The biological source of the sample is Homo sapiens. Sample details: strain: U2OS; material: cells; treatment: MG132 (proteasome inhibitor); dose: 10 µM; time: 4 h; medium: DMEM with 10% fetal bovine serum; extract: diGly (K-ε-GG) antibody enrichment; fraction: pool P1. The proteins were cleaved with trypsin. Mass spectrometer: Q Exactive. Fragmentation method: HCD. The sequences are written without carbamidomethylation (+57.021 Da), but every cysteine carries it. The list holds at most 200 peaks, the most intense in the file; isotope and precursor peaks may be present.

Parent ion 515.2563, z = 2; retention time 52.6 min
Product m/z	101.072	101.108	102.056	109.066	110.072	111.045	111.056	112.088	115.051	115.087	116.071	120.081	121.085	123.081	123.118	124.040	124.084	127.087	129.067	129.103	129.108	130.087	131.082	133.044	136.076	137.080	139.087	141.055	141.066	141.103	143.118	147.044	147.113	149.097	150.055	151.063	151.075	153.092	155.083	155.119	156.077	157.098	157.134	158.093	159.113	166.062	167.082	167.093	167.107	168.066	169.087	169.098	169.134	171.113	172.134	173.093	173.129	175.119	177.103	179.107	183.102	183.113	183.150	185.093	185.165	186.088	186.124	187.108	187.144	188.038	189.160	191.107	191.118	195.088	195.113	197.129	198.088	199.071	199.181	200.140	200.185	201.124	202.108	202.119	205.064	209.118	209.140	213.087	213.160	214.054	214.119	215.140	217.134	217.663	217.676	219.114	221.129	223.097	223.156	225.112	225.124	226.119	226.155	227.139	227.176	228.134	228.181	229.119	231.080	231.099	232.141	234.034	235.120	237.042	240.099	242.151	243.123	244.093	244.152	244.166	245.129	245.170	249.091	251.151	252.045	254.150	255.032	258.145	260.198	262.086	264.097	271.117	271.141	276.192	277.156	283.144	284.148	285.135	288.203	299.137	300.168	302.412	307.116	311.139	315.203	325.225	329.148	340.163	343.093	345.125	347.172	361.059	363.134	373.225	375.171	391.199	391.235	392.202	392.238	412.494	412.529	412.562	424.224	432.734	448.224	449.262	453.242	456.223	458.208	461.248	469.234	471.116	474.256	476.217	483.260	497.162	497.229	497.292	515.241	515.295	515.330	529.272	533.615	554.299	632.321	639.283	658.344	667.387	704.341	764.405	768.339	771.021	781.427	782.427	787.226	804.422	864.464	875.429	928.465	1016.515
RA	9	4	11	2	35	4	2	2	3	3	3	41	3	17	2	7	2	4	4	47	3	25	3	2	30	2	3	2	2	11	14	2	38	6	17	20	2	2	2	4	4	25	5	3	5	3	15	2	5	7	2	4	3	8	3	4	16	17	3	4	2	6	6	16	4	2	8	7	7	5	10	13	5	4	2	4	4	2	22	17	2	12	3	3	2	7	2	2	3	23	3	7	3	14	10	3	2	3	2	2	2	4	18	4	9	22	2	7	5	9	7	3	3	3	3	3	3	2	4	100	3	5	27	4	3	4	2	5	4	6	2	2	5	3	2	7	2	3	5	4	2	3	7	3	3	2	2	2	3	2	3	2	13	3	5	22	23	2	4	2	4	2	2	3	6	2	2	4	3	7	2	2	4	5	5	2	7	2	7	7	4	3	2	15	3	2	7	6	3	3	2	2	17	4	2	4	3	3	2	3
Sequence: TM(ox)NIYFPK
Confidence: 0.99
Modified residues: oxidation on M2 | Elemental formula: C48H72N10O13S | Bond coverage: 7 of 7 | Source protein: Phospholipase A-2-activating protein (PLAA, Q9Y263) | Precursor neutral mass: 1028.498 Da | Residues whose order the peaks leave open: none
Matched peaks:
| m/z | ion |
|---|---|
| 101.108 | imm K |
| 120.081 | imm F |
| 121.085 | imm F M+1 |
| 129.103 | y1-18 |
| 130.087 | y1-17 |
| 136.076 | imm Y |
| 137.080 | imm Y M+1 |
| 147.113 | y1 |
| 185.093 | b2-64 |
| 226.155 | y2-18 |
| 227.139 | y2-17 |
| 231.080 | b2-18 |
| 244.166 | y2 |
| 245.170 | y2 M+1 |
| 249.091 | b2 |
| 299.137 | b3-64 |
| 345.125 | b3-18 |
| 363.134 | b3 |
| 373.225 | y3-18 |
| 375.171 | int. M(ox)NI |
| 391.199 | int. NIY |
| 391.235 | y3 |
| 392.202 | int. NIY M+1 |
| 392.238 | y3 M+1 |
| 424.224 | int. IYF |
| 448.224 | a4 |
| 456.223 | y7-17(2+) |
| 458.208 | b4-18 |
| 476.217 | b4 |
| 483.260 | prec-64(2+) |
| 554.299 | y4 |
| 639.283 | b5 |
| 667.387 | y5 |
| 764.405 | y6-17 |
| 768.339 | b6-18 |
| 781.427 | y6 |
| 782.427 | y6 M+1 |
| 864.464 | y7-64 |
| 928.465 | y7 |